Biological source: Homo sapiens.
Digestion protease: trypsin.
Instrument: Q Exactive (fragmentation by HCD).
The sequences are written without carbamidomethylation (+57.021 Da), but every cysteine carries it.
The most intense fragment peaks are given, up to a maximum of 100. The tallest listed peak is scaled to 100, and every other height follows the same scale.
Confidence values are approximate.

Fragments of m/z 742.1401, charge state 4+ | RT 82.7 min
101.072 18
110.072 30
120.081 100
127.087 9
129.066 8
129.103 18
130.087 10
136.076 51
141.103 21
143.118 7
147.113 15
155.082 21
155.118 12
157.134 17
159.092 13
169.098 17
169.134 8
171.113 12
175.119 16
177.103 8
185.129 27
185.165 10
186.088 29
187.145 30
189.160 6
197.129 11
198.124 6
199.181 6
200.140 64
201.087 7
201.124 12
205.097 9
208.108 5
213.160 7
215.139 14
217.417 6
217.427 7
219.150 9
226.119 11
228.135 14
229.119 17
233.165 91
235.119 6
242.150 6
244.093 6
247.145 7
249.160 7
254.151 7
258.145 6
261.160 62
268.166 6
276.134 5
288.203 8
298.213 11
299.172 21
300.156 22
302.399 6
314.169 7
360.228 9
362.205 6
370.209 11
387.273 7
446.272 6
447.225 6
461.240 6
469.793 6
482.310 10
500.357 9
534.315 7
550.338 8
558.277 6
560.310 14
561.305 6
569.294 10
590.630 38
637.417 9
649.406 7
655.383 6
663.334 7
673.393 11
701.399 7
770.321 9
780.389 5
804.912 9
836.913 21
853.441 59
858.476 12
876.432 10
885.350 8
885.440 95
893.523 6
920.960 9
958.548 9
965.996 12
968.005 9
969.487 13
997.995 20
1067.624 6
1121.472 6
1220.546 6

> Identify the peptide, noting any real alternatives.
* LFVEALGQIGPAPPLK(gg)VHVDCM(ox)TSQK - 99%

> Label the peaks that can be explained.
| m/z | ion |
|---|---|
| 147.113 | y1 |
| 362.205 | y3 |
| 770.321 | y6 |
| 885.350 | y7 |
| 1121.472 | y9 |
| 1220.546 | y10 |
| 836.913 | y13++ |
| 558.277 | y13+++ |
| 885.440 | y14++ |
| 590.630 | y14+++ |
| 920.960 | y15++ |
| 969.487 | y16++ |
| 997.995 | y17++ |
| 261.160 | b2 |
| 360.228 | b3 |
| 560.310 | b5 |
| 673.393 | b6 |
| 858.476 | b8 |
| 129.103 | y1-H2O |
| 130.087 | y1-NH3 |
| 258.145 | y2-NH3 |
| 804.912 | y13-CH4SO++ |
| 853.441 | y14-CH4SO++ |
| 876.432 | y14-H2O++ |
| 965.996 | y17-CH4SO++ |
| 655.383 | b6-H2O |
| 233.165 | a2 |
| 226.119 | internal-GPA |
| 242.150 | internal-ALG |
| 268.166 | internal-IGP |
| 299.172 | internal-LGQ |
| 300.156 | internal-VEA |
| 370.209 | internal-ALGQ |
| 447.225 | internal-FVEA |
| 550.338 | internal-PPLK(gg) |
| 649.406 | internal-PPLK(gg)V |
| 101.072 | Imm-Q |
| 110.072 | Imm-H |
| 120.081 | Imm-F |